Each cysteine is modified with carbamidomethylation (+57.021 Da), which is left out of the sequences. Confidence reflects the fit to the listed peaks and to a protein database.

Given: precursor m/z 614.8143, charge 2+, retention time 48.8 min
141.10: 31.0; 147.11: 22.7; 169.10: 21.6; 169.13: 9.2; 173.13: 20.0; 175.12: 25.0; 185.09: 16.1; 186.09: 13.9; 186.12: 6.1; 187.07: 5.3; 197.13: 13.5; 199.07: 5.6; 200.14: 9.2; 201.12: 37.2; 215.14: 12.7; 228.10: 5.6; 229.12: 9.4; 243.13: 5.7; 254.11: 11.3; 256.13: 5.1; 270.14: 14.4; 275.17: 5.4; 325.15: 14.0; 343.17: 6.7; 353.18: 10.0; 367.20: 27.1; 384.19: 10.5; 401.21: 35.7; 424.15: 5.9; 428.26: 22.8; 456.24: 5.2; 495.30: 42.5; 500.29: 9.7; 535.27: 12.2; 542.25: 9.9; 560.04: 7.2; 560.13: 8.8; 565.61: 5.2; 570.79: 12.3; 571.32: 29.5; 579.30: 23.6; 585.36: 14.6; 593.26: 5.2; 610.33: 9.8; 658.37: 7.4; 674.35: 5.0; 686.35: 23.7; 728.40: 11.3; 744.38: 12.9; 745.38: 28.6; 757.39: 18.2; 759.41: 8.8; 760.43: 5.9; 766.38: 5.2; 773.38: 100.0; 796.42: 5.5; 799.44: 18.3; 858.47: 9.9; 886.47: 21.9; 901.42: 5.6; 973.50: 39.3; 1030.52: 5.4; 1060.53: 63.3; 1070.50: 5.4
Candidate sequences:
  APSSLSDAVPQ[Deamidated]R	very strong
Matched intensity: 56%; Cleavages seen: 10 of 11; Source protein: SURP and G-patch domain-containing protein 2 (SUGP2, Q8IX01); Taxon: Homo sapiens
Matched peaks:
773.38,y7
1060.53,y10
973.50,y9
201.12,internal-SL
401.21,y3
141.10,a2
571.32,y5
175.12,y1
686.35,y6
579.30,y11(2+)
886.47,y8
169.10,b2
173.13,internal-SL-CO
185.09,internal-PS
325.15,b4-H2O
197.13,internal-VP
570.79,y11-NH3(2+)
384.19,y3-NH3
500.29,y4
169.13,internal-VP-CO
343.17,b4
187.07,internal-DA
456.24,b5
256.13,b3

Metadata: Taxonomy: Homo sapiens. Recorded for this sample: strain: NB4; material: cells; medium: RPMI-1640; method: label-free nanoLC-MS/MS, Q Exactive, Top10 HCD. The proteins were cleaved with trypsin. MS/MS fragmentation: HCD.